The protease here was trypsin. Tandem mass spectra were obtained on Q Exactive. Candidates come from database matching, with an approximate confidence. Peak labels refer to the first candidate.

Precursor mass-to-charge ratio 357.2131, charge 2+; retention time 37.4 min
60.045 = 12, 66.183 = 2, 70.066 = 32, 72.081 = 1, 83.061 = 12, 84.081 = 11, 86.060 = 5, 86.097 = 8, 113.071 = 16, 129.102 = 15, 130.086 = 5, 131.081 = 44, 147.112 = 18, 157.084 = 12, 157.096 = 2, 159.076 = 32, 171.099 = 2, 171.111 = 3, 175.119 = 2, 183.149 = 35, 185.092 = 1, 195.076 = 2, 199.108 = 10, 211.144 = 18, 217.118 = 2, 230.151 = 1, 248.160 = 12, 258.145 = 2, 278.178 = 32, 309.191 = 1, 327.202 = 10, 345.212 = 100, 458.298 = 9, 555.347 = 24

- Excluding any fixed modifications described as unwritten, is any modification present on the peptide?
  Modifications to report: none.

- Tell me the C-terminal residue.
  Lysine, written K.

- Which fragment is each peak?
  147.11 = y1 +K | 248.16 = y2 +T | 345.21 = y3 +P | 458.30 = y4 +L | 555.35 = y5 +P | 278.18 = y5++ | 159.08 = b2 +AS | 129.10 = y1-H2O | 130.09 = y1-NH3 | 230.15 = y2-H2O | 327.20 = y3-H2O | 131.08 = a2 | 157.10 = internal SP-CO | 171.11 = internal PT-CO | 183.15 = internal PL-CO | 185.09 = internal SP | 199.11 = internal PT | 211.14 = internal PL | 60.05 = immonium S | 70.07 = immonium P | 84.08 = immonium K-NH3 | 86.10 = immonium L/I

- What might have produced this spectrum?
    ASPLPTK: 0.99

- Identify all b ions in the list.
  b2.